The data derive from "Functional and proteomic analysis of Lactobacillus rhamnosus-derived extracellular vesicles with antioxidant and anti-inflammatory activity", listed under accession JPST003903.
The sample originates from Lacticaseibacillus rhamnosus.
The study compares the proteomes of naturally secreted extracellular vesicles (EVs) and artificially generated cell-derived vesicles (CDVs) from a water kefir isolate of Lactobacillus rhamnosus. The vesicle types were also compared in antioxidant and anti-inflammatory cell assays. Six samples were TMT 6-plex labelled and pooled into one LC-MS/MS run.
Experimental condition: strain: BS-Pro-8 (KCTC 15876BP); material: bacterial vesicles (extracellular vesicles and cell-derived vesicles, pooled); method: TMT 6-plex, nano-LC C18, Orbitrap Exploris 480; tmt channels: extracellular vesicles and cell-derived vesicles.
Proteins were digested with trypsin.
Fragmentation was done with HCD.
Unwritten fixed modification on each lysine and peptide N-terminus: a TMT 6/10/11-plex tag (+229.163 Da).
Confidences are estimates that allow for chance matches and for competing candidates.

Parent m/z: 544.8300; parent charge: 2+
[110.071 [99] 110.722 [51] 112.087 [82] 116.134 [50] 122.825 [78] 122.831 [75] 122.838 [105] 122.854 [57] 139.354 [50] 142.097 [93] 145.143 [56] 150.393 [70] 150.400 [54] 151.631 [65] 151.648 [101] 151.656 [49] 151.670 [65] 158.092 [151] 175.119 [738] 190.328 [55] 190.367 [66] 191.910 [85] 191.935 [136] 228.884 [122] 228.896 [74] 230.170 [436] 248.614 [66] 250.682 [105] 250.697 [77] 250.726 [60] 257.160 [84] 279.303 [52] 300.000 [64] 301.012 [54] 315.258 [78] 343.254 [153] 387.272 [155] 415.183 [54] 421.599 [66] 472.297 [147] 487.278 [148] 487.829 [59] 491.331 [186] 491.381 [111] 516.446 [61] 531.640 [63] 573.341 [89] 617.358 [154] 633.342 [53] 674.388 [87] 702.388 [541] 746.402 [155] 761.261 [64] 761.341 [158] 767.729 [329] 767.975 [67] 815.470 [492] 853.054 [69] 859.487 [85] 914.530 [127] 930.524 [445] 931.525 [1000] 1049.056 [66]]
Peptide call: LETELVR
Probability: 99%
Modifications: only the fixed ones; Cleavages seen: 6 of 6; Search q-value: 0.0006; Measured neutral mass: 1087.645 Da; Order not shown by the fragments: none
Identified fragments: 175.12 (y1) | 387.27 (y3) | 617.36 (y5) | 746.40 (y6) | 343.25 (b1) | 472.30 (b2) | 573.34 (b3) | 702.39 (b4) | 815.47 (b5) | 914.53 (b6) | 158.09 (y1-NH3) | 257.16 (y2-NH3) | 315.26 (a1) | 674.39 (a4) | 112.09 (R-NH3 immonium) | 230.17 (cleaved tag)